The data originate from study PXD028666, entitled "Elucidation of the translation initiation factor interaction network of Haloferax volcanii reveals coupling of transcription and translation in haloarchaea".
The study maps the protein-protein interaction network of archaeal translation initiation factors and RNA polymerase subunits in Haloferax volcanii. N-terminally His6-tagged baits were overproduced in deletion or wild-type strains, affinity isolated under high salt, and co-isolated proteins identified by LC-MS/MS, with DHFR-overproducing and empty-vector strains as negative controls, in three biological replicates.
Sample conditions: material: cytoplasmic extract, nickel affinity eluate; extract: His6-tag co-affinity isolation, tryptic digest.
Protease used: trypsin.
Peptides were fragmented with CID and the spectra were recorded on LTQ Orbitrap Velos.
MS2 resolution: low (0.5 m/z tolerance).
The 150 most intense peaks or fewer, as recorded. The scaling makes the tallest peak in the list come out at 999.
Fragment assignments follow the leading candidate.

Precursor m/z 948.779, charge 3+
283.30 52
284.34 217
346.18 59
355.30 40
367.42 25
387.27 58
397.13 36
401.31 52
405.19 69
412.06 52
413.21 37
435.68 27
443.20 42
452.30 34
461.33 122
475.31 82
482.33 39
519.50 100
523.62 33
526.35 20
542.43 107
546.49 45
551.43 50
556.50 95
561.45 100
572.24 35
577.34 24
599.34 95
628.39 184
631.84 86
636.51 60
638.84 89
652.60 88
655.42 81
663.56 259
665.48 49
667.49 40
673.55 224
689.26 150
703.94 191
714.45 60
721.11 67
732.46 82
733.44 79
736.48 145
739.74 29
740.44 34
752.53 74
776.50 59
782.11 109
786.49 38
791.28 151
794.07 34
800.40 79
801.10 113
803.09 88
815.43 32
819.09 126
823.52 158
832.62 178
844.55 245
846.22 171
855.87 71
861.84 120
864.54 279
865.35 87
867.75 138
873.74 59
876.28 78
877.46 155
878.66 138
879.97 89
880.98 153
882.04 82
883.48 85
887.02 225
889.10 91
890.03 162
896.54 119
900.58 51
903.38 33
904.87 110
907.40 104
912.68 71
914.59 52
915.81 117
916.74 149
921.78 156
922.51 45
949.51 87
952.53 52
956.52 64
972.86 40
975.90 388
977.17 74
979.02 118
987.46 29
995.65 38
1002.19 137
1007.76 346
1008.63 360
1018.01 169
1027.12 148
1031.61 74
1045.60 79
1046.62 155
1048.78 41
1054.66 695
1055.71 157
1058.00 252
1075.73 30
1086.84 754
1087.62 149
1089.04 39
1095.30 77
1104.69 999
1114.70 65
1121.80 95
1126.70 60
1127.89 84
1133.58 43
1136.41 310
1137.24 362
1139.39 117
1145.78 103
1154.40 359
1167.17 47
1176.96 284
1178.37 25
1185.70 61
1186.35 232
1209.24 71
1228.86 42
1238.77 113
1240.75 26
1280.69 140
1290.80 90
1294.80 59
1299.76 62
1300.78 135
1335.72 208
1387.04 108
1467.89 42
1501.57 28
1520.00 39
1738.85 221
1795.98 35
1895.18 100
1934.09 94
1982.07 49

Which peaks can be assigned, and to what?
mz,ion
461.33,y8++
663.56,y11++ +M[Oxidation]TR
864.54,y15++
979.02,y17++ +TK
1007.76,y18++ +G
1058.00,y19++ +T
1086.84,y20++ +G
1136.41,y21++ +V
1185.70,y22++ +V
1300.78,y24++ +TE
867.75,y24+++
346.18,b3 +LMT
475.31,b4 +E
673.55,b6 +VV
1027.12,b19++
1126.70,b21++ +QA
823.52,b23+++ +SE
1335.72,b25++ +AM
903.38,y8-H2O
655.42,b6-H2O
1018.01,b19-H2O++

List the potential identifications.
{"LMTEVVGTGTKSAEDM[Oxidation]TREQASEAMR": 0.90, "LMTEVVGTGTKSAEDMTREQASEAM[Oxidation]R": 0.05}
The site of the modification is ambiguous.